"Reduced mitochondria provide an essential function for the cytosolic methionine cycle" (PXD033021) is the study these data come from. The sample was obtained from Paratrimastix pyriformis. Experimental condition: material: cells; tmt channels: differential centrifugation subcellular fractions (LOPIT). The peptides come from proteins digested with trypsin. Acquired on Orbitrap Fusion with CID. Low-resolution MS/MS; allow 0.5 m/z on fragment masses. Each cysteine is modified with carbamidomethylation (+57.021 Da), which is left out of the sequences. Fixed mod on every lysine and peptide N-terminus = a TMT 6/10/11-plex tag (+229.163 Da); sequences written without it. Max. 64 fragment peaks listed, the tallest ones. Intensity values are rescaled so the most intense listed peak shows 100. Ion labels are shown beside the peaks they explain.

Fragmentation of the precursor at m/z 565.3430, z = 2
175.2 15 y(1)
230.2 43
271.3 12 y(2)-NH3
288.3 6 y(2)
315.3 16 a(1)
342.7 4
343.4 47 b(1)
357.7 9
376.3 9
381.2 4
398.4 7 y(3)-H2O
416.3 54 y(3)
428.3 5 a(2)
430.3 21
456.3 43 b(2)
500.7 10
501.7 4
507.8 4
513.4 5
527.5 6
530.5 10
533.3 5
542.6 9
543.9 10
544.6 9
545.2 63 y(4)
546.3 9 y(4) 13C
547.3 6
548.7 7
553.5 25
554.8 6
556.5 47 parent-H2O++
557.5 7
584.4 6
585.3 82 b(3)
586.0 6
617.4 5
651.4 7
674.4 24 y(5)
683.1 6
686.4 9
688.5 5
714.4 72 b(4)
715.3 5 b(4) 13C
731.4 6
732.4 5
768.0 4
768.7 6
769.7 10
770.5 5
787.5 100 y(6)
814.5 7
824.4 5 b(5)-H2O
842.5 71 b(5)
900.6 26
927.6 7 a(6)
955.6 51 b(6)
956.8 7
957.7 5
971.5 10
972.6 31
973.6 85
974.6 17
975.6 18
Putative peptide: ILEEQLR
Confidence: uncertain
Not ruled out: LLEEQIR (uncertain)
These differ only by I and L, which have the same mass.